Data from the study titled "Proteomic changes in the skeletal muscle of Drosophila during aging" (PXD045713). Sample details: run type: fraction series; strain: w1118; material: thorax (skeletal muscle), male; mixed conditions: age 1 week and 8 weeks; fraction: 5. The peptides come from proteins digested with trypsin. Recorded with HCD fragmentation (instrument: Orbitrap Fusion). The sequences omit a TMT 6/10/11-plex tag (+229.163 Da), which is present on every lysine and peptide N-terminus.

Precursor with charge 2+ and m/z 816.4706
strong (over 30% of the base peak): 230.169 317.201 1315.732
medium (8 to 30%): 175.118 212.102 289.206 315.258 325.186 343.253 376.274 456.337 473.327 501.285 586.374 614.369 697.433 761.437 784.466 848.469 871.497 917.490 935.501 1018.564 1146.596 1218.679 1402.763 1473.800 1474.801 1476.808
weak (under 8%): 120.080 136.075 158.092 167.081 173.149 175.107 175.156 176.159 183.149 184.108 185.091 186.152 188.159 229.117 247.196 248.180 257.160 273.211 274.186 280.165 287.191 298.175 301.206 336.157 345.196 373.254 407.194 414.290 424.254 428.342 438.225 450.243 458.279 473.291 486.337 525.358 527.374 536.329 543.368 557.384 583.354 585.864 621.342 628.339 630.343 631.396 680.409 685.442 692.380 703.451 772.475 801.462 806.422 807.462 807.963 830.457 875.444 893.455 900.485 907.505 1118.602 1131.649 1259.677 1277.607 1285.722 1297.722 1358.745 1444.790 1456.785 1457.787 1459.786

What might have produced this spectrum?
SPSIFSSPNLVVR, probability 99%

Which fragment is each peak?
230.169 (tag ion); 1315.732 (y_12); 317.201 (b_1); 175.118 (y_1); 289.206 (a_1); 1018.564 (y_9); 935.501 (b_7); 614.369 (b_4); 871.497 (y_8); 212.102 (int. PN); 697.433 (y_6); 761.437 (b_5); 501.285 (b_3); 848.469 (b_6); 586.374 (a_4); 1146.596 (b_9); 325.186 (int. PNL); 784.466 (y_7); 917.490 (b_7-H2O); 1218.679 (y_11); 1131.649 (y_10); 185.091 (int. PS); 807.963 (precursor-H2O 2+ isotope); 120.080 (immonium F); 807.462 (precursor-H2O 2+); 257.160 (y_2-NH3); 158.092 (y_1-NH3); 424.254 (int. PNLV); 830.457 (b_6-H2O); 1259.677 (b_10); 680.409 (y_6-NH3); 167.081 (int. PS-H2O); 473.291 (a_3); 280.165 (int. PSI-H2O); 274.186 (y_2); 583.354 (y_5-NH3); 373.254 (y_3); 486.337 (y_4); 907.505 (a_7); 298.175 (int. PSI); 1297.722 (y_12-H2O); 1358.745 (b_11); 184.108 (int. PN-CO); 1118.602 (a_9)

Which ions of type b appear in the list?
b1, b3, b4, b5, b6, b7, b9, b10 and b11.